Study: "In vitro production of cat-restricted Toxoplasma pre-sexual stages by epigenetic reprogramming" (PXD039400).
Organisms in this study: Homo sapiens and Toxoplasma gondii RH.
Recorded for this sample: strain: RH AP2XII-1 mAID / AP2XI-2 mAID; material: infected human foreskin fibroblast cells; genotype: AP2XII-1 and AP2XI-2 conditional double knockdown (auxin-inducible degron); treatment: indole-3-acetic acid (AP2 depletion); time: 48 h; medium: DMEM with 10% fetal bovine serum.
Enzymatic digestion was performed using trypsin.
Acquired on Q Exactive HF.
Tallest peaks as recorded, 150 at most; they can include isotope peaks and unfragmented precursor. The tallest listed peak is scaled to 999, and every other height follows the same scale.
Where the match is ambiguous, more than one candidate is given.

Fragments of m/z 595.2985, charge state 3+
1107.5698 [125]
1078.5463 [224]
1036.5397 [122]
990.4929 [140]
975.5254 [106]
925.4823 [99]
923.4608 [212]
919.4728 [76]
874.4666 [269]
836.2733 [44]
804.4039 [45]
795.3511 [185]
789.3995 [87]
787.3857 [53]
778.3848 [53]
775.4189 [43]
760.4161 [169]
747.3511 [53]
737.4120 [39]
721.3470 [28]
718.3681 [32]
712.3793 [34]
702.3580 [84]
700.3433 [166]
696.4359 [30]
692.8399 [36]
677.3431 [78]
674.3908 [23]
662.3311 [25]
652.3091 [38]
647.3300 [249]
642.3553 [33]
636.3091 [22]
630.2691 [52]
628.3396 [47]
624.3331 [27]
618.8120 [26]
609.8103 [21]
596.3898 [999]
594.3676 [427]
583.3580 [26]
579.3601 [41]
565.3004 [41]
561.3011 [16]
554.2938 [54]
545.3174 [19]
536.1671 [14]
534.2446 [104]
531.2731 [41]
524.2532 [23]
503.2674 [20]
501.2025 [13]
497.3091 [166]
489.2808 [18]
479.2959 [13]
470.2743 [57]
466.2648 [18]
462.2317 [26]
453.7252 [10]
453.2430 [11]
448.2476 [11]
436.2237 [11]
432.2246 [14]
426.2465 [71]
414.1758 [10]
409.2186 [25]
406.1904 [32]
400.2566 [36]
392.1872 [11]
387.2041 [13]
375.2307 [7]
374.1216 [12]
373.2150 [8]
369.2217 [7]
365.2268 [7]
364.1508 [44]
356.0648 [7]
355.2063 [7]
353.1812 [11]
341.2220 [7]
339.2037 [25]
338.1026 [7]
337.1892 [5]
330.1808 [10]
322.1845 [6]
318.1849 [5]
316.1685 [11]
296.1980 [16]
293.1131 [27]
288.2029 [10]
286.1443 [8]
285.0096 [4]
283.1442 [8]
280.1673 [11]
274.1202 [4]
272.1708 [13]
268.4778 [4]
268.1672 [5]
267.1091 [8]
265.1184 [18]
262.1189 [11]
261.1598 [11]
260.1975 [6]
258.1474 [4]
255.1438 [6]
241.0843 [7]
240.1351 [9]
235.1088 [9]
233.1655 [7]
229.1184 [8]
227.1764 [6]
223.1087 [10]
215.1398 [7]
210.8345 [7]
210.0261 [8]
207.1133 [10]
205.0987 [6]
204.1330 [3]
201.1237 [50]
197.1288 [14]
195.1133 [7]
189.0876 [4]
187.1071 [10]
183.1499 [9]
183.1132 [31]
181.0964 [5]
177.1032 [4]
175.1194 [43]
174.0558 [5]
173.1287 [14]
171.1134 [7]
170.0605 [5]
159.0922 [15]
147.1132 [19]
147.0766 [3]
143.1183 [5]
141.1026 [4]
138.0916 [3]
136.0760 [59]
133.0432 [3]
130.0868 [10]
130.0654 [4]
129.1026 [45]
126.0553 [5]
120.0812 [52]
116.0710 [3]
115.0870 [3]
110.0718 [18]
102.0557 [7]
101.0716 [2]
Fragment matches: y(1) 147.1132, y(2) 260.1975, y(4) 565.3004, y(6) 795.3511, y(7) 923.4608, y(7)²⁺ 462.2317, y(8) 1036.5397, y(9) 1107.5698, y(9)²⁺ 554.2938, y(10)²⁺ 618.8120, y(11)²⁺ 700.3433, y(13)²⁺ 778.3848, b(2) 229.1184, b(3) 286.1443, y(1)-H2O 129.1026, y(1)-NH3 130.0868, y(10)-H2O²⁺ 609.8103, a(1) 102.0557, a(2) 201.1237, a(3) 258.1474, internal-YEA 364.1508, internal-DDSW[Dioxidation] 536.1671, immonium Y 136.0760, immonium W 159.0922
Match: EVGVYEALKDDSW[Dioxidation]LK
ID confidence: 85%
Competing matches: another sequence or form (prob. 15%)
Elemental formula: C80H122N18O28
Precursor error: +3.4 ppm
Intensity explained: 20%
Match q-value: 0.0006
Source protein: Malate dehydrogenase, cytoplasmic (MDH1, P40925)
Location: 206-220